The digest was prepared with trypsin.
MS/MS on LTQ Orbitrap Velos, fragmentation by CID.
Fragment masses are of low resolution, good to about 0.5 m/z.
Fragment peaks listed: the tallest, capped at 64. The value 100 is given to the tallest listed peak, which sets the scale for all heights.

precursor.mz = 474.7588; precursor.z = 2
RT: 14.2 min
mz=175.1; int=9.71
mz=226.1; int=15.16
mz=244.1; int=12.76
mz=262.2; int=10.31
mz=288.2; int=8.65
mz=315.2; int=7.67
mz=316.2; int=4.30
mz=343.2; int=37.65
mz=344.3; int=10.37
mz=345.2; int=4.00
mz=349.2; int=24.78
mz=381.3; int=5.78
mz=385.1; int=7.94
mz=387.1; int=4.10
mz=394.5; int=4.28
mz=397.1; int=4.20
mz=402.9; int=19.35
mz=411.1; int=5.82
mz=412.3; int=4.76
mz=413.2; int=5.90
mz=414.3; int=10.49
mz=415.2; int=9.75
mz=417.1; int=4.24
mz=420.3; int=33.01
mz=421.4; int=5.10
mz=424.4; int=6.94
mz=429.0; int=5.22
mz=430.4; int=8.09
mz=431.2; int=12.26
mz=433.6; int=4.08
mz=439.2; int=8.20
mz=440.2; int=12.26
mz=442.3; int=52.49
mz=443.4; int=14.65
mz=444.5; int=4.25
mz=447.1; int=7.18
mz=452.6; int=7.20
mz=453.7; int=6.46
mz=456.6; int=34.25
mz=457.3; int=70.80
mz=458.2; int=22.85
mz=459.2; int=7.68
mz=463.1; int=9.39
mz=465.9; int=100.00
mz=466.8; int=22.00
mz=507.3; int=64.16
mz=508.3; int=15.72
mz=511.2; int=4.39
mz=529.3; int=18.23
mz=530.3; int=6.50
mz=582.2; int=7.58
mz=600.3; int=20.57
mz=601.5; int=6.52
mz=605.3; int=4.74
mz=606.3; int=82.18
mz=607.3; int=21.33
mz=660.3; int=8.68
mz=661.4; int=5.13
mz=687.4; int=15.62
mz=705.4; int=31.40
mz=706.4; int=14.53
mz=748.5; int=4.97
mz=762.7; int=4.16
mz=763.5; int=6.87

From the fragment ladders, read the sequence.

Taking the precursor at m/z 474.7588 with its charge of 2+, we get a neutral mass of 947.503 Da.

y series (read from the C-terminus; start 19.018, water plus a proton):
y1 175.1: +156.1 = R
y2 262.2: +87.1 = S
y3 349.2: +87.0 = S
y4 420.3: +71.1 = A
y5 507.3: +87.0 = S
y6 606.3: +99.0 = V
y7 705.4: +99.1 = V
Difference between MH+ and the last y ion: 243.1 = a gap (could be D + K/Q, or E + N, or G + W, or R + S, in either order)

b ladder, read from the N-terminal end, beginning with a proton (1.007):
b 244.1: +243.1 = a gap (could be D + K/Q, or E + N, or G + W, or R + S, in either order)
b 343.2: +99.1 = V
b 442.3: +99.1 = V
b 529.3: +87.0 = S
b 600.3: +71.0 = A
b 687.4: +87.1 = S
Gap between the last b ion and the whole peptide (MH+, less water): 243.1 = a gap (could be D + K/Q, or E + N, or G + W, or R + S, in either order)

From these steps alone: <gap 243.1>VVSASSR.

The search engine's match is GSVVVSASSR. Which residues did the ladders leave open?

The gap of 243.1 is GSV, calculated 243.122.
The whole peptide comes to 947.504 Da, against 947.503 measured.

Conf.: confident, 99%
Marked peaks:
mz,ion
465.9,p-H2O²⁺
606.3,y6
507.3,y5
442.3,b5
343.2,b4
420.3,y4
705.4,y7
349.2,y3
607.3,y6+i
600.3,b7
402.9,y8²⁺
529.3,b6
508.3,y5+i
687.4,b8
226.1,b3-H2O
443.4,b5+i
706.4,y7+i
244.1,b3
414.3,a5
262.2,y2
175.1,y1
315.2,a4
601.5,b7+i
530.3,b6+i
421.4,y4+i
511.2,b6-H2O